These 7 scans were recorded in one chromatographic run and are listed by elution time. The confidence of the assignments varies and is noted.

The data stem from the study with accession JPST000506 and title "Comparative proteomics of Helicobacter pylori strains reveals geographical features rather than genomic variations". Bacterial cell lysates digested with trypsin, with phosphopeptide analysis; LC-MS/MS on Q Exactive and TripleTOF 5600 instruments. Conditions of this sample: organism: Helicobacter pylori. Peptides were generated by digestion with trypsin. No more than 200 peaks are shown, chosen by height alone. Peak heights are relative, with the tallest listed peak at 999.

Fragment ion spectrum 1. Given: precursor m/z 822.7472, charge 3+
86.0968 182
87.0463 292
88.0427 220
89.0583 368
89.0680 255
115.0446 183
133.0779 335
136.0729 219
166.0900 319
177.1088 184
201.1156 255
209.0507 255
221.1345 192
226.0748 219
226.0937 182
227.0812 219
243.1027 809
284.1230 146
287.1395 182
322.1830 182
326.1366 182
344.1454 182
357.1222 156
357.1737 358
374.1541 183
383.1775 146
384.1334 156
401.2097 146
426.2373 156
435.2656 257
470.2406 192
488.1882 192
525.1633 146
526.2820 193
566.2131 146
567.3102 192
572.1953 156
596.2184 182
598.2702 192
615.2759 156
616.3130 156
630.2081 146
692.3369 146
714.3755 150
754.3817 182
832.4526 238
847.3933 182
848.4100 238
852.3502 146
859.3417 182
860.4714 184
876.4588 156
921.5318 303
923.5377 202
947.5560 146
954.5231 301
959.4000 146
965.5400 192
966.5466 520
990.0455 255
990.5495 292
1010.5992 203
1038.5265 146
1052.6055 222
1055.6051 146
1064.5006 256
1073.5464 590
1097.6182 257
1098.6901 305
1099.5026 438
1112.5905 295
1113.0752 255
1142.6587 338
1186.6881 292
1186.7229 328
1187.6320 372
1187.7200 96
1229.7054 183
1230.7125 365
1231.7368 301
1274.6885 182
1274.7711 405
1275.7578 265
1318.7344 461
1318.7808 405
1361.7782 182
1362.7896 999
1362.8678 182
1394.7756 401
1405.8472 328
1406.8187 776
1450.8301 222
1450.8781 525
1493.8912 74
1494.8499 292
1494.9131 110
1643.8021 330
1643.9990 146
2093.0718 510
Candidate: NQMNASAIEIAHLLLNQDDDLK (weak, 60%)
Peak identities: y9 (1073.5464); y19 (2093.0718); y17++ (954.5231); y20++ (1112.5905); y18++ M+1 (990.5495); y18++ (990.0455); b4 (488.1882); b3 (374.1541); L/I immonium (86.0968); y7 (847.3933); b3-NH3 (357.1222); y19-NH3++ (1038.5265)

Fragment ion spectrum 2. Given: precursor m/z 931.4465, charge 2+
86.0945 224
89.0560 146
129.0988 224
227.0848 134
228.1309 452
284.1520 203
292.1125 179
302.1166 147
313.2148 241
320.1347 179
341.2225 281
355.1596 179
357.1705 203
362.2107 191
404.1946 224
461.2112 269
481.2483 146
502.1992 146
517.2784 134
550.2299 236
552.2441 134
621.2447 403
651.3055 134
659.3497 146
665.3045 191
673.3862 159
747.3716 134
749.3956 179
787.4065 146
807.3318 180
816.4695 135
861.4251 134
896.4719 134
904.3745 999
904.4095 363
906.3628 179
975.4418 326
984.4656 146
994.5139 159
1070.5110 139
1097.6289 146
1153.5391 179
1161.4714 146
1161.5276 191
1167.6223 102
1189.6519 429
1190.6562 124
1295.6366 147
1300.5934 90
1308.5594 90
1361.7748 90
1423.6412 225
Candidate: unassigned

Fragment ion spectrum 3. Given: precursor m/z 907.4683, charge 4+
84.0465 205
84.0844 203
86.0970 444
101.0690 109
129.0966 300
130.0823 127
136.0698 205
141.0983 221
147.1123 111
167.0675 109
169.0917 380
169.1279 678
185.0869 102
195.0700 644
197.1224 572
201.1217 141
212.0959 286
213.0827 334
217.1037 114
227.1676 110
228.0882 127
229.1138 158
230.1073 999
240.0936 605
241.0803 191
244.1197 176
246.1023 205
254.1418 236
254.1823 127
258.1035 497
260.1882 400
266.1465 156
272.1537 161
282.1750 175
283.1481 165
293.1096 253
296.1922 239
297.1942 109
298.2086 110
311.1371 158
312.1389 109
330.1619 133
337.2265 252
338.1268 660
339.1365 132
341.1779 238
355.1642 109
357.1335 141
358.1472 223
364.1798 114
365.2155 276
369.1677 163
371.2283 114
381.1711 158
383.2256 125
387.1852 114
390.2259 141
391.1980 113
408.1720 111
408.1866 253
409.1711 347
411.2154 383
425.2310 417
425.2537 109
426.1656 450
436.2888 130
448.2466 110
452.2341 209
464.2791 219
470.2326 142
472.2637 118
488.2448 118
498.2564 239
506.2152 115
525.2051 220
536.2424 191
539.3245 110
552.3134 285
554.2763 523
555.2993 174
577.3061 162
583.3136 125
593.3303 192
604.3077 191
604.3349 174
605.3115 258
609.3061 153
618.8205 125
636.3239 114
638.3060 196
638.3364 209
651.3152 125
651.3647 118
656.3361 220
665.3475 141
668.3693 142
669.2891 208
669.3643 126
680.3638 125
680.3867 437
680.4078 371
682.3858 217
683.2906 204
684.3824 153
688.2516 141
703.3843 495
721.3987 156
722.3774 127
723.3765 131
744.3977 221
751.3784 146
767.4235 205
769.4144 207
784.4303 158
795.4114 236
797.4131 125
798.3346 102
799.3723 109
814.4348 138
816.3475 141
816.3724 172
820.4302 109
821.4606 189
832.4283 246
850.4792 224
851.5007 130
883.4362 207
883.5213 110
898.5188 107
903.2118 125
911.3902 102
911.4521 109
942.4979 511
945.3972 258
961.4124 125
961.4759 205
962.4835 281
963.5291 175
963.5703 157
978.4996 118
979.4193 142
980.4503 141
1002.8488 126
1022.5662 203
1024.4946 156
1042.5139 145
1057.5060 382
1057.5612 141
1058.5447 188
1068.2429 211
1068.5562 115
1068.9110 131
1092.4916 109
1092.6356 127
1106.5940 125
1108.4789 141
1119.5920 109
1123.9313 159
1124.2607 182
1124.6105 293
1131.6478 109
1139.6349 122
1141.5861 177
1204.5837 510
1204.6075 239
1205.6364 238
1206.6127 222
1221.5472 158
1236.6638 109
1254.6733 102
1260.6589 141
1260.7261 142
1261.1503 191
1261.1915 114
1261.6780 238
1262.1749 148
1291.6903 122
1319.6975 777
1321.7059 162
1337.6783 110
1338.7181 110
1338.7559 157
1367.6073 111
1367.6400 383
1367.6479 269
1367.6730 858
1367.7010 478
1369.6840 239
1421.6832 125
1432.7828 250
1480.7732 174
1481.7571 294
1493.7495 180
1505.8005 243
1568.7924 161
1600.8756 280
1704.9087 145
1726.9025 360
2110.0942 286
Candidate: QEPAPVVEEKPAIESGTIIASIYFDFDKYEIK (strong, 90%)
PTMs: none; Chemical formula: C168H256N36O53; Error: -0.1 ppm
Peak identities: b2-H2O (240.0936); y7 (942.4979); y9 (1204.5837); b2 (258.1035); b7-H2O (703.3843); int. YFD (426.1656); L/I immonium (86.0970); y8 (1057.5060); y5 (680.4078); b4-NH3 (409.1711); y18 (2110.0942); y4 (552.3134); y10 (1367.6479); b4-H2O (408.1866); b8-H2O (832.4283); b11 (1204.6075); int. PAIES (498.2564); y6 (795.4114); b12++ (638.3364); b9-H2O (961.4759); int. PAPVVE (593.3303); b2-NH3 (241.0803); b6-H2O (604.3077); y22++ M+1 (1261.1503); y30+++ M+1 (1124.2607); y30+++ (1123.9313); b7 (721.3987); y22++ (1260.6589); p-NH3++++ (903.2118); b5-NH3 (506.2152); int. EEK (387.1852); y3-H2O (371.2283); int. FDK (391.1980); y1 (147.1123); int. KPA (297.1942); b3 (355.1642)

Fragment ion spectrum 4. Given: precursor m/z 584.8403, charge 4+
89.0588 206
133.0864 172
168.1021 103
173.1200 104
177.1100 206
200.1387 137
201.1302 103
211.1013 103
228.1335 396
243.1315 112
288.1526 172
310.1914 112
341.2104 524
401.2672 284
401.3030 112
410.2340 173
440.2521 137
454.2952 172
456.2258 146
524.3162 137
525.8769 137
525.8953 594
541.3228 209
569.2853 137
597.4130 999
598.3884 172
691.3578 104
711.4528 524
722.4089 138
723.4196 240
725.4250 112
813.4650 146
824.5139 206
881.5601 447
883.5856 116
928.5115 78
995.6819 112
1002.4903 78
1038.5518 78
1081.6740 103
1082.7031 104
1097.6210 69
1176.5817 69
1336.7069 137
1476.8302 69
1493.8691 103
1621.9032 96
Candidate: INLLSLSDAQSLSLGINPVLLR (strong, 90%)
PTMs: none; Chemical formula: C104H182N28O32; Error: -6.6 ppm; From protein: Probable iron chelatin transport system permease protein HP_0889 (HP_0889, O05731)
Peak identities: y5 (597.4130); y6 (711.4528); y8 (881.5601); b2 (228.1335); b4 (454.2952); a2 (200.1387); b5-NH3 (524.3162); y10 (1081.6740); b10-NH3 (1038.5518)

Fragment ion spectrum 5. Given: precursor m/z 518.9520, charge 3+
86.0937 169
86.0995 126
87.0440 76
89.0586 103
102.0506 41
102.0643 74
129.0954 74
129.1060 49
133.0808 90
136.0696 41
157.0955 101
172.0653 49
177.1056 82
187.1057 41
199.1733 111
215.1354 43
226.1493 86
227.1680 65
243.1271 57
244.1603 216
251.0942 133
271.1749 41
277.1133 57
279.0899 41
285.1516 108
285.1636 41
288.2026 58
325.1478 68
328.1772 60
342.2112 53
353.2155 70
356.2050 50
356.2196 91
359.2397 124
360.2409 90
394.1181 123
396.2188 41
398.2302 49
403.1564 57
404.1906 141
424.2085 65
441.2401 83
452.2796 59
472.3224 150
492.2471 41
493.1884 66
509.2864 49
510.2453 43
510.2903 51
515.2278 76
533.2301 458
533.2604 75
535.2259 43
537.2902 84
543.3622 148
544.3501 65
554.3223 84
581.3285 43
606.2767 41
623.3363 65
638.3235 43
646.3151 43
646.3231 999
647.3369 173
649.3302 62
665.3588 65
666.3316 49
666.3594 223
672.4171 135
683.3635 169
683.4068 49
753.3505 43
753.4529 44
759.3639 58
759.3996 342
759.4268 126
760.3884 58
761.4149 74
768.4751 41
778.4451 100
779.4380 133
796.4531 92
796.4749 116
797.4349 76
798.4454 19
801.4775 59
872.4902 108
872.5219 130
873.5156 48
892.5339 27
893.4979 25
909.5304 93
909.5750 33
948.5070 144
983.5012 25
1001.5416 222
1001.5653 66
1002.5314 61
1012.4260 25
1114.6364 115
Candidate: unidentified
Some peaks fit a peptide that may have been co-isolated: DYDVLFEEAIALR, 3+, precursor 518.59. Ions: y2 (288.2026); y3 (359.2397); y4 (472.3224); y5 (543.3622); b5 (606.2767); b6 (753.3505)

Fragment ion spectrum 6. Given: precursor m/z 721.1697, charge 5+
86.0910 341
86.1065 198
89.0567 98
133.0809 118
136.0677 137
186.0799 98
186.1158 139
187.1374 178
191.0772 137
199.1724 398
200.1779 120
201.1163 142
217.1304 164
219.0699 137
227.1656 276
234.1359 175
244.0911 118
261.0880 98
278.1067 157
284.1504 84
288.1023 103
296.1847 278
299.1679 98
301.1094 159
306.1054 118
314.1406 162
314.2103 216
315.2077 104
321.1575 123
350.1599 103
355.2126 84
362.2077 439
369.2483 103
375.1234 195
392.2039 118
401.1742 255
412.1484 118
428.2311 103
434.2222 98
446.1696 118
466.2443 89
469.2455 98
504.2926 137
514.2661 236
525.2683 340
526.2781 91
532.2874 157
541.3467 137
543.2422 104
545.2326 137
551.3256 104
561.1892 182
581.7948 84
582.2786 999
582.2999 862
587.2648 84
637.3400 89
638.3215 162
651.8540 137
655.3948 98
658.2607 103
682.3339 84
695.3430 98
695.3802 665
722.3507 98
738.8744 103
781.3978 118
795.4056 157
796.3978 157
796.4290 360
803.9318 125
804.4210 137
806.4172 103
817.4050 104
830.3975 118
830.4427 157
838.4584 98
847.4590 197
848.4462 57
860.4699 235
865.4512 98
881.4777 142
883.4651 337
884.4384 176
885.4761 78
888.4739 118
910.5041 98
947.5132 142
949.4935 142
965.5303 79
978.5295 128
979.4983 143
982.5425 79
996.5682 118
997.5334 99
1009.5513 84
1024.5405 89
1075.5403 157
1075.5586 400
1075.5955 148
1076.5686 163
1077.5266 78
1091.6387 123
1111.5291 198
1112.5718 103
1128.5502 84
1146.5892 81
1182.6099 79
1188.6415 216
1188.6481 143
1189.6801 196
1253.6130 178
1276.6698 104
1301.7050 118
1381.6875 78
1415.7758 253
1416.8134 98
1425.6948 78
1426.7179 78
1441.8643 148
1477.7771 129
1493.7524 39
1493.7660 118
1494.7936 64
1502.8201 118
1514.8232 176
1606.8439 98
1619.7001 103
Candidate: IISMSPPSSGGTHLIQILNVMENADLSTLGYGASK (strong, 90%)
PTMs: none; Chemical formula: C156H257N41O52S2; Error: -1.3 ppm
Peak identities: y6 (582.2999); y7 (695.3802); y4 (362.2077); y8 (796.4290); y5 (525.2683); y9 (883.4651); b17++ (860.4699); b3 (314.2103); b5 (532.2874); b8-H2O (795.4056); a5 (504.2926); y10-H2O (978.5295); b16++ (803.9318); y9-H2O (865.4512); b16 (1606.8439); b19-NH3++ (965.5303); y12 (1182.6099); y14 (1425.6948)

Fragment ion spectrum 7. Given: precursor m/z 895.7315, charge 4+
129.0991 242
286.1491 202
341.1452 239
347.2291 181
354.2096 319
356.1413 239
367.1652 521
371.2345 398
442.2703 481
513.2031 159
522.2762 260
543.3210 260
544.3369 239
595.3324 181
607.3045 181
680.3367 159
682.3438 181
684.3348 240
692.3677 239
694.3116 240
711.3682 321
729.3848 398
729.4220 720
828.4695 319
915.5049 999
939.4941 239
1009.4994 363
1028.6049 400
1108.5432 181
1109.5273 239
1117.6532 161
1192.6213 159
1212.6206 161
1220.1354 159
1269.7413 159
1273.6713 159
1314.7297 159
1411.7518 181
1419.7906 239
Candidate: ESVSVAHVEAVSKLPSKEELMGMLLSVWTAPVR (strong, 90%)
PTMs: none; Chemical formula: C159H263N41O48S2; Error: +3.6 ppm; From protein: Large ribosomal subunit protein uL10 (rplJ, A0A2T6TRX1)
Peak identities: y8 (915.5049); y4 (442.2703); y9 (1028.6049); y3 (371.2345); b10 (1009.4994); y3-NH3 (354.2096); y7 (828.4695); y5 (543.3210); b18++ (939.4941); b11 (1108.5432); b23++ (1220.1354)